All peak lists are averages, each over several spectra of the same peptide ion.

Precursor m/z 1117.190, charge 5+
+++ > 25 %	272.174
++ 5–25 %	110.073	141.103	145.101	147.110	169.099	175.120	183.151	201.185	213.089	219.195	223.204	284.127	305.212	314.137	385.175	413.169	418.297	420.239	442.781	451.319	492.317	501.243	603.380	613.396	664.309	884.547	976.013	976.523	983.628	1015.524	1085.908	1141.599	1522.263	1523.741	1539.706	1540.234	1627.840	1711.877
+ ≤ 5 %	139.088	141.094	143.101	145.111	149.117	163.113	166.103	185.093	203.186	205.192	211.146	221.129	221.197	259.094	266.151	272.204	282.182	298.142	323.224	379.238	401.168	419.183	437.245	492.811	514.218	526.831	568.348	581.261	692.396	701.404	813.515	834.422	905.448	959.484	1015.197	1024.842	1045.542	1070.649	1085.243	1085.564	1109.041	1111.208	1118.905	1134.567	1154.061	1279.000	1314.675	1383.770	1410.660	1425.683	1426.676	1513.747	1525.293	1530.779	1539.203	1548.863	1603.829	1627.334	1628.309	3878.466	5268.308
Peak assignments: {"613.396": "y5(2+)", "1522.263": "y22(2+)", "1015.197": "y22(3+)", "1627.334": "y24(2+) +PL", "1085.243": "y24(3+)", "418.297": "b1 +[iTRAQ8plex]-I", "603.380": "b3 +GQ", "813.515": "b5 +PL", "884.547": "b6 +A", "983.628": "b7 +V", "1070.649": "b8 +S", "1548.863": "b12", "1513.747": "y22-NH3(2+)", "1383.770": "b11-H2O", "110.073": "imm. H", "305.212": "tag ion", "1015.524": "y22(3+) isotope", "1085.564": "y24(3+) isotope", "1085.908": "y24(3+) 2nd isotope", "1627.840": "y24(2+) isotope"}
Sequences that fit:
- [iTRAQ8plex]-IGQPLAVSTETFVTPDAEPAPLPAEEIEAEHDASPLVDDK[iTRAQ8plex]K[iTRAQ8plex]DQV, probability 60%

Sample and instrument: This one is from Escherichia coli. The method of fragmentation was HCD.